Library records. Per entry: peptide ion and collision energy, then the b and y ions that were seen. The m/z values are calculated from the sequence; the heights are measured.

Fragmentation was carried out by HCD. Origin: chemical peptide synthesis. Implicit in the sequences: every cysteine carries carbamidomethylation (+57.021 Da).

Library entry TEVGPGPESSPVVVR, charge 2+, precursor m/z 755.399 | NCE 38
175.1190;78 y(1)+ / 231.0975;100 b(2)+ / 274.1874;16 y(2)+ / 330.1660;7 b(3)+ / 373.2558;8 y(3)+ / 485.2718;46 y(9)++ / 562.3090;29 y(11)++ / 569.3770;59 y(5)+ / 590.8196;9 y(12)++ / 656.4090;34 y(6)+
743.4410;76 y(7)+ / 872.4836;26 y(8)+ / 969.5364;58 y(9)+ / 1026.5579;79 y(10)+ / 1123.6106;35 y(11)+ / 1180.6321;39 y(12)+ / 1279.7004;8 y(13)+

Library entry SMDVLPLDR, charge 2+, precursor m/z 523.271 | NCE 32
175.1190;18 y(1)+ / 219.0798;25 b(2)+ / 250.6450;2 y(4)++ / 290.1459;2 y(2)+ / 307.1870;1 y(5)++ / 334.1067;61 b(3)+ / 403.2299;2 y(3)+ / 433.1751;12 b(4)+ / 479.7549;1 y(8)++ / 500.2827;100 y(4)+
546.2592;1 b(5)+ / 613.3668;56 y(5)+ / 712.4352;30 y(6)+ / 827.4622;85 y(7)+ / 958.5026;1 y(8)+

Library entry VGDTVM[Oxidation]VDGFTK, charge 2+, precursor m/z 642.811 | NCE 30
147.1128;10 y(1)+ / 157.0972;17 b(2)+ / 248.1605;17 y(2)+ / 272.1241;29 b(3)+ / 373.1718;28 b(4)+ / 395.2289;4 y(3)+ / 407.1942;5 y(7)++ / 452.2504;32 y(4)+ / 456.7284;13 y(8)++ / 472.2402;8 b(5)+
507.2522;5 y(9)++ / 564.7657;3 y(10)++ / 567.2773;33 y(5)+ / 593.2764;1 y(11)++ / 619.2756;6 b(6)+ / 666.3457;44 y(6)+ / 718.3440;1 b(7)+ / 813.3811;100 y(7)+ / 890.3924;1 b(9)+ / 912.4495;38 y(8)+
1013.4972;19 y(9)+ / 1037.4608;1 b(10)+ / 1128.5242;15 y(10)+ / 1138.5085;1 b(11)+ / 1185.5457;37 y(11)+

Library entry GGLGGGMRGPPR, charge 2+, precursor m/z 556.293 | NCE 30
175.1190;100 y(1)+ / 228.1343;41 b(3)+ / 272.1717;13 y(2)+ / 285.1557;15 b(4)+ / 369.2245;48 y(3)+ / 420.7109;15 b(10)++ / 426.2459;97 y(4)+ / 442.7296;15 y(9)++ / 499.2716;38 y(10)++ / 686.3403;60 b(8)+
743.3617;56 b(9)+ / 840.4145;36 b(10)+ / 937.4672;63 b(11)+

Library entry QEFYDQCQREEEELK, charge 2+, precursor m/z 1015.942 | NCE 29
147.1128;70 y(1)+ / 258.1085;78 b(2)+ / 260.1969;100 y(2)+ / 389.2395;30 y(3)+ / 405.1768;68 b(3)+ / 518.2820;30 y(4)+ / 647.3246;16 y(5)+ / 674.8117;41 y(10)++ / 683.2672;22 b(5)+ / 732.3252;16 y(11)++
757.3043;11 b(11)++ / 776.3672;13 y(6)+ / 813.8569;26 y(12)++ / 821.8256;17 b(12)++ / 886.3469;36 b(13)++ / 887.3911;74 y(13)++ / 932.4683;24 y(7)+ / 942.8889;25 b(14)++ / 951.9124;23 y(14)++ / 1060.5270;14 y(8)+
1220.5576;32 y(9)+ / 1348.6162;57 y(10)+ / 1384.5586;7 b(10)+ / 1463.6431;29 y(11)+ / 1513.6012;21 b(11)+ / 1626.7064;33 y(12)+ / 1642.6438;18 b(12)+ / 1771.6864;35 b(13)+ / 1773.7748;24 y(13)+

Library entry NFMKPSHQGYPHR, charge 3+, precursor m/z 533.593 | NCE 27
175.1190;15 y(1)+ / 205.1190;2 y(3)++ / 262.1186;32 b(2)+ / 379.1906;10 y(6)++ / 393.1591;9 b(3)+ / 409.2306;30 y(3)+ / 421.7025;5 b(7)++ / 447.7201;8 y(7)++ / 485.7318;18 b(8)++ / 491.2361;5 y(8)++
514.2426;9 b(9)++ / 539.7625;99 y(9)++ / 572.2939;7 y(4)+ / 595.7742;3 b(10)++ / 603.8100;54 y(10)++ / 629.3154;43 y(5)+ / 669.3302;100 y(11)++ / 712.8300;4 b(12)++ / 742.8644;16 y(12)++ / 757.3740;19 y(6)+
842.3978;13 b(7)+ / 1078.5177;15 y(9)+

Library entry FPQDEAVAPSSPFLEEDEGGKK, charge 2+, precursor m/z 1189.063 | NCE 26
147.1128;3 y(1)+ / 373.1870;3 b(3)+ / 389.2507;5 y(4)+ / 488.2140;13 b(4)+ / 518.2933;7 y(5)+ / 617.2566;14 b(5)+ / 633.3203;6 y(6)+ / 688.2937;22 b(6)+ / 760.3674;3 y(14)++ / 762.3629;8 y(7)+
787.3621;42 b(7)+ / 858.3992;52 b(8)+ / 891.4054;5 y(8)+ / 945.4600;6 y(18)++ / 1002.9734;3 y(19)++ / 1067.0028;6 y(20)++ / 1115.5292;11 y(21)++ / 1116.0106;7 b(21)++ / 1129.5160;7 b(11)+ / 1248.6107;14 y(11)+
1335.6427;6 y(12)+ / 1373.6372;5 b(13)+ / 1519.7275;100 y(14)+ / 1590.7646;57 y(15)+ / 1689.8330;11 y(16)+ / 1760.8701;6 y(17)+ / 1859.8334;3 b(17)+ / 1889.9127;4 y(18)+